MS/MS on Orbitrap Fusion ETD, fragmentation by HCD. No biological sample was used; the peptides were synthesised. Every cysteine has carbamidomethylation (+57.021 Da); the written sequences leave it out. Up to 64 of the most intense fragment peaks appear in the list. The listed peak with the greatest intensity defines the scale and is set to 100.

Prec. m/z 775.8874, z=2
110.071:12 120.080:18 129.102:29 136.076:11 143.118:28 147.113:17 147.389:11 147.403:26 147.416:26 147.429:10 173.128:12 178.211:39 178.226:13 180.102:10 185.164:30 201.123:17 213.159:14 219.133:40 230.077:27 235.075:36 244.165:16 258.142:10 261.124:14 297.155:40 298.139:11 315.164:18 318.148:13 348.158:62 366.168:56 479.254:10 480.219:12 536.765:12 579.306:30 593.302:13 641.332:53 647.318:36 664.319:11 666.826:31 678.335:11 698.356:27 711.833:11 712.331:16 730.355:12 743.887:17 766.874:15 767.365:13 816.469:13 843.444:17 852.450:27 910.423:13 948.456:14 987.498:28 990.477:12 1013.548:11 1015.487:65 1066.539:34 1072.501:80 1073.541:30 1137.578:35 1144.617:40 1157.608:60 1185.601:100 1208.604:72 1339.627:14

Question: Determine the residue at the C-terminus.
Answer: Leucine or isoleucine [L/I].

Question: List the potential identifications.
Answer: GDGIAARGPGYGIM[Oxidation]SI
Est. probability: 99%

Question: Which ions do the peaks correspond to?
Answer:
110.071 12 unassigned
120.080 18 unassigned
129.102 29 unassigned
136.076 11 imm Y
143.118 28 unassigned
147.113 17 unassigned
147.389 11 unassigned
147.403 26 unassigned
147.416 26 unassigned
147.429 10 unassigned
173.128 12 unassigned
178.211 39 unassigned
178.226 13 unassigned
180.102 10 unassigned
185.164 30 unassigned
201.123 17 y2-18
213.159 14 unassigned
219.133 40 y2
230.077 27 b3
235.075 36 internal M[Oxidation]S
244.165 16 unassigned
258.142 10 unassigned
261.124 14 internal IM[Oxidation]
297.155 40 unassigned
298.139 11 unassigned
315.164 18 unassigned
318.148 13 internal PGY
348.158 62 y3-18
366.168 56 y3
479.254 10 y4
480.219 12 unassigned
536.765 12 b12^2
579.306 30 unassigned
593.302 13 b13^2
641.332 53 b7
647.318 36 unassigned
664.319 11 unassigned
666.826 31 b14^2
678.335 11 unassigned
698.356 27 b8
711.833 11 unassigned
712.331 16 unassigned
730.355 12 unassigned
743.887 17 precursor-64^2
766.874 15 precursor-18^2
767.365 13 precursor-17^2
816.469 13 unassigned
843.444 17 unassigned
852.450 27 b10
910.423 13 y9
948.456 14 unassigned
987.498 28 a11
990.477 12 unassigned
1013.548 11 unassigned
1015.487 65 b11
1066.539 34 y10
1072.501 80 b12
1073.541 30 unassigned
1137.578 35 y11
1144.617 40 y12-64
1157.608 60 a13
1185.601 100 b13
1208.604 72 y12
1339.627 14 unassigned